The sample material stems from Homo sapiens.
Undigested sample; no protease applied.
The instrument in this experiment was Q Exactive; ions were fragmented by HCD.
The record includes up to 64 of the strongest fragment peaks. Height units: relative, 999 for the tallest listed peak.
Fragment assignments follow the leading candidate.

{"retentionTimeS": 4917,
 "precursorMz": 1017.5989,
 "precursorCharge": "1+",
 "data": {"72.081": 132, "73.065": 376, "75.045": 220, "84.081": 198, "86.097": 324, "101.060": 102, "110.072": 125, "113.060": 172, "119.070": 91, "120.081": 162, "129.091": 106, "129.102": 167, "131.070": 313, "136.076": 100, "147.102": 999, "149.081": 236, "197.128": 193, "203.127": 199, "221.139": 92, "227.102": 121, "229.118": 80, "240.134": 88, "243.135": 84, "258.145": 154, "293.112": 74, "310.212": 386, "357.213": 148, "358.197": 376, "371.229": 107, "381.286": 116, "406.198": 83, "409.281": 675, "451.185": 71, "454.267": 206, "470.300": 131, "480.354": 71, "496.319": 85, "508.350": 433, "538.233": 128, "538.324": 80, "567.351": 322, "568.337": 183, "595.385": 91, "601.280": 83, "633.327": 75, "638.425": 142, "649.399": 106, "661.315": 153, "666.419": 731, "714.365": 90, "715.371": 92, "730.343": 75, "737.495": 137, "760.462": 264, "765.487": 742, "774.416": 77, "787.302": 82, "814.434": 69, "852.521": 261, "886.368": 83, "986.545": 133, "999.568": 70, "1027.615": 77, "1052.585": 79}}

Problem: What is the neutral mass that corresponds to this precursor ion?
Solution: M = (m/z − 1.00728) × 1 = 1016.592 Da.

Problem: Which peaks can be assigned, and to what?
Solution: y7 = 760.462, b2 = 258.145, b4 = 454.267, b5 = 567.351, b6 = 666.419, b7 = 765.487, b8 = 852.521, b6-NH3 = 649.399, a6 = 638.425, a7 = 737.495, PVL internal = 310.212, PVLV internal = 409.281, PVLVV internal = 508.350, PVLVVS internal = 595.385, immonium V = 72.081, immonium K-NH3 = 84.081, immonium L/I = 86.097, immonium F = 120.081

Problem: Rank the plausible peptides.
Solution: KEPVLVVSF
ID confidence: near certain, 99%

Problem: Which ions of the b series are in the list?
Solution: b2, b4, b5, b6, b7 and b8.